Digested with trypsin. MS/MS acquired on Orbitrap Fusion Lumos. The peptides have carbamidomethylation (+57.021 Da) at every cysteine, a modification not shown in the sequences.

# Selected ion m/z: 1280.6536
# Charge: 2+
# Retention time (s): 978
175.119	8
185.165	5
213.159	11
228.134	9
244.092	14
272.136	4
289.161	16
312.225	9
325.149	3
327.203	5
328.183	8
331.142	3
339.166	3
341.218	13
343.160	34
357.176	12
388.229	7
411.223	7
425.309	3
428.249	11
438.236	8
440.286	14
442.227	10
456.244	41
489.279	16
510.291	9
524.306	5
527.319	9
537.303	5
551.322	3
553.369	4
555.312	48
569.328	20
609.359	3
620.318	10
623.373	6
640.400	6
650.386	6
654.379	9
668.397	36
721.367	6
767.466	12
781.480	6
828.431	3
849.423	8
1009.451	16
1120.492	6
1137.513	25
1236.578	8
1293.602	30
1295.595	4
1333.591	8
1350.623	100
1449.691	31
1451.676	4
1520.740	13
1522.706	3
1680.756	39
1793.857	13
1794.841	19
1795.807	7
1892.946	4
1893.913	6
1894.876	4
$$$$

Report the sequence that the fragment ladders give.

The precursor ion (m/z 1280.6536, charge 2+) has a neutral mass of 2559.293 Da.

y series, C-terminal residue first, counted from water plus a proton (19.018):
y1 175.119: +156.101 = R
y2 289.161: +114.042 = N
y3 388.229: +99.068 = V
y4 489.279: +101.050 = T
y5 620.318: +131.039 = M
y6 721.367: +101.049 = T
y7 849.423: +128.056 = Q
y8 1009.451: +160.028 = C(+57.02)
y9 1137.513: +128.062 = Q
y10 1236.578: +99.065 = V
y11 1293.602: +57.024 = G
y12 1350.623: +57.021 = G
y13 1449.691: +99.068 = V
y14 1520.740: +71.049 = A
y15 1680.756: +160.016 = C(+57.02)
y16 1793.857: +113.101 = L/I
Subtracting the last y ion from MH+: 766.44 = a gap, not read here

b ladder from the N-terminus, baseline proton = 1.007:
b2 213.159: +212.152 = a gap that may be L/I + V (this step gives no order)
b3 328.183: +115.024 = D
b 456.244: +128.061 = a gap that may be Q, or A + G (this step gives no order)
b 555.312: +99.068 = V
b 668.397: +113.085 = L/I
b 767.466: +99.069 = V

Partial sequence: (212.152 Da)D(128.061 Da)VLVLCAVGGVQCQTMTVNR. Read L as L or I.

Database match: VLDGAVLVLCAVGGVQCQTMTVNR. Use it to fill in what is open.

The gap of 212.152 is VL, calculated 212.152.
The gap of 128.061 is GA, calculated 128.059.
The whole peptide comes to 2559.297 Da, against 2559.293 measured.

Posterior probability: 99%
Matched peaks: 175.119 is y1+ | 185.165 is a2+ | 213.159 is b2+ | 228.134 is int VQ | 244.092 is int DGA | 272.136 is y2-NH3+ | 289.161 is y2+ | 312.225 is int VLV | 328.183 is b3+ | 331.142 is int CAV | 341.218 is int GAVL | 343.160 is int DGAV | 357.176 is int LDGA | 388.229 is y3+ | 425.309 is int VLVL | 428.249 is a5+ | 438.236 is b5-H2O+ | 456.244 is b5+ | 489.279 is y4+ | 527.319 is a6+ | 537.303 is b6-H2O+ | 555.312 is b6+ | 620.318 is y5+ | 640.400 is a7+ | 650.386 is b7-H2O+ | 668.397 is b7+ | 721.367 is y6+ | 767.466 is b8+ | 849.423 is y7+ | 1009.451 is y8+ | 1120.492 is y9-NH3+ | 1137.513 is y9+ | 1236.578 is y10+ | 1293.602 is y11+ | 1333.591 is y12-NH3+ | 1350.623 is y12+ | 1449.691 is y13+ | 1520.740 is y14+ | 1680.756 is y15+ | 1793.857 is y16+